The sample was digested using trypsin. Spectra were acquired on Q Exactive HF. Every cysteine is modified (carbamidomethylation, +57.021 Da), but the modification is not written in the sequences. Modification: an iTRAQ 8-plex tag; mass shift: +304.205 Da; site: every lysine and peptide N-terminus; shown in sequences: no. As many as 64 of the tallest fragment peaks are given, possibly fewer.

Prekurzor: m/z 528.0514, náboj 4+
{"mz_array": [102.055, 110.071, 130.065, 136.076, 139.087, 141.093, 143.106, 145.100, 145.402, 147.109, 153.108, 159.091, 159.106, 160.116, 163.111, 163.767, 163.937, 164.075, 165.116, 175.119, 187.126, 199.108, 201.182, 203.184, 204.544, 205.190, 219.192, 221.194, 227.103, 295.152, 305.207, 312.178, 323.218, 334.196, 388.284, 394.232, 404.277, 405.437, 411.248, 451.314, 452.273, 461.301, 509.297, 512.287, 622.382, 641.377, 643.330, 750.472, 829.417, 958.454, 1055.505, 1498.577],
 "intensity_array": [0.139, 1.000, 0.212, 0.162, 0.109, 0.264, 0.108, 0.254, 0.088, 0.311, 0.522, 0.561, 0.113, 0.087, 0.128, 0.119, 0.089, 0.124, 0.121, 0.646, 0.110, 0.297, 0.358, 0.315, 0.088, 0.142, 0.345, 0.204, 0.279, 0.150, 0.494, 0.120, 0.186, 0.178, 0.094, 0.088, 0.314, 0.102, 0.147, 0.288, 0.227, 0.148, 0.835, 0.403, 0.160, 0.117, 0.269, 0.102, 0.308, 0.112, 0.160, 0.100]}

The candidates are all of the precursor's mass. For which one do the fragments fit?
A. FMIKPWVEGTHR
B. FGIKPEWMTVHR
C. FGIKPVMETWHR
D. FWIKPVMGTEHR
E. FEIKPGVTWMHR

(B)

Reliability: very high
Annotated peaks:
175.119 → y(1)
312.178 → y(2)
411.248 → y(3)
512.287 → y(4)
643.330 → y(5)
829.417 → y(6)
958.454 → y(7)
1055.505 → y(8)
452.273 → b(1)
509.297 → b(2)
622.382 → b(3)
295.152 → y(2)-NH3
199.108 → internal-PE-CO
227.103 → internal-PE
102.055 → imm(E)
110.071 → imm(H)
159.091 → imm(W)